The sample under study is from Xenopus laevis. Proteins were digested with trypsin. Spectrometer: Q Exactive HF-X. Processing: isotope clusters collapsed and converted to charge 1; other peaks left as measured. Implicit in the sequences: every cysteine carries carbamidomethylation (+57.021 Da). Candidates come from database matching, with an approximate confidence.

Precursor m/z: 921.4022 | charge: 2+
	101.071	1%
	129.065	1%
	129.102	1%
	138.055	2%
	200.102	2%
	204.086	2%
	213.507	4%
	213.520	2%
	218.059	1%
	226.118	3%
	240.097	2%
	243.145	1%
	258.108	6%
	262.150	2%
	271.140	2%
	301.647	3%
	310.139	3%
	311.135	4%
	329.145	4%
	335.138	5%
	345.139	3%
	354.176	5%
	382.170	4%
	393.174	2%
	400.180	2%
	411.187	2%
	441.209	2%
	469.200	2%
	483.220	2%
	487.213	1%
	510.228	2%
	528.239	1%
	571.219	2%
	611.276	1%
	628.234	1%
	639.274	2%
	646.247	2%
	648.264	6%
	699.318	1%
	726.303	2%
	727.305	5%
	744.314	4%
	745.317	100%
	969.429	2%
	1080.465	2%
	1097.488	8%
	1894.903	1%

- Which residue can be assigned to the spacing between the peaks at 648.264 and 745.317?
  Gap: 97.053 | Match: proline (P) | Residue mass: 97.053

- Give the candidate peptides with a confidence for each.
  EQAAQESPQQPPDTCGV, high, 99%

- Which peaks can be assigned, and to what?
  * 101.07 = imm. Q
* 200.10 = int(QA)
* 218.06 = int(CG)
* 226.12 = int(PQ)
* 240.10 = b2-H2O
* 258.11 = b2
* 271.14 = int(QAA)
* 310.14 = int(PPD)
* 311.14 = b3-H2O
* 329.15 = b3
* 335.14 = y3
* 345.14 = int(QES)
* 354.18 = int(PQQ)
* 382.17 = b4-H2O
* 400.18 = b4
* 411.19 = int(PPDT)
* 441.21 = int(SPQQ)
* 510.23 = b5-H2O
* 528.24 = b5
* 571.22 = int(PPDTC)
* 628.23 = int(PPDTCG)
* 639.27 = b6-H2O
* 648.26 = y6
* 726.30 = b7-H2O
* 727.31 = y7-H2O
* 744.31 = b7
* 745.32 = y7
* 969.43 = b9
* 1080.47 = b10-NH3
* 1097.49 = b10

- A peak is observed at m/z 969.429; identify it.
  The identity of the m/z 969.429 peak is b9: the first 9 residues (EQAAQESPQ), charge 1+.

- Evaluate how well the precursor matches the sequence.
  Error 0.0 ppm vs. calculated m/z 921.4022.